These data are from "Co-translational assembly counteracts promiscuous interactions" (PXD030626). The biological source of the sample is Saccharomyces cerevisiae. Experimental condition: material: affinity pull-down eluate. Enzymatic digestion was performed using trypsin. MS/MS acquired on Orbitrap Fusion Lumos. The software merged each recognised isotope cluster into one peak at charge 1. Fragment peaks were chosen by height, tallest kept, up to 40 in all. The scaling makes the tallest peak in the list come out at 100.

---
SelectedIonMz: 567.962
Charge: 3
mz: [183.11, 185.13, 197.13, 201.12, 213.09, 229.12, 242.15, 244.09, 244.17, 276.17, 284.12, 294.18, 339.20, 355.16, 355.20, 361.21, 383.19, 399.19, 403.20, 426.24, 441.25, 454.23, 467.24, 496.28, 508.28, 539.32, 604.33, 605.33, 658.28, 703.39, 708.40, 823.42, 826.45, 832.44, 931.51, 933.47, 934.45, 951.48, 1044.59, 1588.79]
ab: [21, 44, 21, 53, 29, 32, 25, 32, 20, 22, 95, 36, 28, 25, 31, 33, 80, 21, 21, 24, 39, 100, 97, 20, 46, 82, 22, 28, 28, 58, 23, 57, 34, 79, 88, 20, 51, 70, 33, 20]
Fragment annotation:
y5	604.33
y6	703.39
y7	832.44
y8	931.51
y9	1044.59
y13	1588.79
b2	229.12
b5	658.28
a2	201.12
Best hit: LDDQWLVEVDDKVK 99%
Modified residues: none | Chemical formula: C76H120N18O26 | Matched intensity: 25% | Bonds covered: 7 of 13 | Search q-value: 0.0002 | Protein's organism: Saccharomyces cerevisiae | Order not shown by the fragments: D3-W5, D10-K14